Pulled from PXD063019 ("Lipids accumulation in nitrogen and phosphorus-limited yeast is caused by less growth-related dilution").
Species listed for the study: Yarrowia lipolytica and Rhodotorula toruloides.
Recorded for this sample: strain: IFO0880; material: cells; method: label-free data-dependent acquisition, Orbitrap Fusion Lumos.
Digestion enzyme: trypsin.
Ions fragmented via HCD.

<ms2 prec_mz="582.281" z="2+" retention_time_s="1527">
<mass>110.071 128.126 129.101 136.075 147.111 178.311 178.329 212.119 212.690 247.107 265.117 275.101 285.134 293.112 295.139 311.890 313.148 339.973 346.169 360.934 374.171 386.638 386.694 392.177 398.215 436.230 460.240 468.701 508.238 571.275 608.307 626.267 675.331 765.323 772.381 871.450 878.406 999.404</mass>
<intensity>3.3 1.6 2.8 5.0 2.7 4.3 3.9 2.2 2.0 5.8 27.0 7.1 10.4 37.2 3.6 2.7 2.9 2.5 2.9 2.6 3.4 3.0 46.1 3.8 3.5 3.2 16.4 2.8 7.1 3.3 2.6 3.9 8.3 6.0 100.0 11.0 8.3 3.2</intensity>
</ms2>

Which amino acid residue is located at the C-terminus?
Lysine (K).

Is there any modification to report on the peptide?
Modifications to report: none.

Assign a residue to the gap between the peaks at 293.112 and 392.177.
Between the peaks lies a gap of 99.065, matching valine (V), for which the residue mass is 99.068.

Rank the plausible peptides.
EYVPSQPSEK (secure)

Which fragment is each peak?
772.381 y7
386.694 y7^2
293.112 b2
265.117 a2
460.240 y4
871.450 y8
675.331 y6
275.101 b2-H2O
136.075 Imm-Y
392.177 b3
295.139 int. PSQ-H2O
374.171 b3-H2O
571.275 y5-NH3
436.230 y8^2
313.148 int. PSQ
129.101 y1-H2O
147.111 y1

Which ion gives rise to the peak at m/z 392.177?
That's b3 at m/z 392.177, in other words the first 3 residues (EYV), charge 1+.

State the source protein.
VHS domain containing protein (Rt10032_c15g5441, A0A511KPH4, Rhodotorula toruloides), residues 676 to 685; it is shared, with other genes numbering 3.

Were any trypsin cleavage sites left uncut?
There are none.

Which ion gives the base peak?
The peak at m/z 772.381 is assigned to y7, which represents the last 7 residues (PSQPSEK), charge 1+.